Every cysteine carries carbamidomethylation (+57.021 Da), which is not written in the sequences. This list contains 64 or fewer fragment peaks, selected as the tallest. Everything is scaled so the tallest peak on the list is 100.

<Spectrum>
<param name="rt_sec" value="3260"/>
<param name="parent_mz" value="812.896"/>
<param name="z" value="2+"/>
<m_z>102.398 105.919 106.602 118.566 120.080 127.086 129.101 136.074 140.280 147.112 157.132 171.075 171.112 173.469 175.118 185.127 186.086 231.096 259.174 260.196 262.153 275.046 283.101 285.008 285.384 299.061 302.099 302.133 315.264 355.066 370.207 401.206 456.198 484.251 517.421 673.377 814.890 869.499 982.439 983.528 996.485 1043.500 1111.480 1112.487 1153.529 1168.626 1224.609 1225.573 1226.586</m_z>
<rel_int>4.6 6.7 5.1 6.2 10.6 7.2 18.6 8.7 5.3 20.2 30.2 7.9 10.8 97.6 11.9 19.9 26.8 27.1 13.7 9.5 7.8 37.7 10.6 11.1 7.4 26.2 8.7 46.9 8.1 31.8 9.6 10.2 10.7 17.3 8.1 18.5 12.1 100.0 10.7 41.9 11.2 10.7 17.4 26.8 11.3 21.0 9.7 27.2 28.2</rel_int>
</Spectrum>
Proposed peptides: {"TEAVIEDNSGYGITR": "90%"}
Elemental formula: C68H109N19O27
Calculated monoisotopic mass: 1623.7740 Da
Explained intensity: 14%
Bonds covered: 5 of 14
Protein match: Calpain-1 catalytic subunit-like protein (ROHU_007685, A0A498MIG2)
Species: Labeo rohita
Precursor neutral mass: 1623.777 Da
Ions assigned: Y immonium (136.074), y1 (175.118), b2 (231.096), b3 (302.133), b4 (401.206), y10 (1111.480), y11 (1224.609)

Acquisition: Taxonomy: Labeo rohita. The sample: material: intestine tissue; treatment: vehicle (PBS injection); time: 48 hours post infection. The proteins had been digested by trypsin. Measured on Orbitrap Fusion (HCD).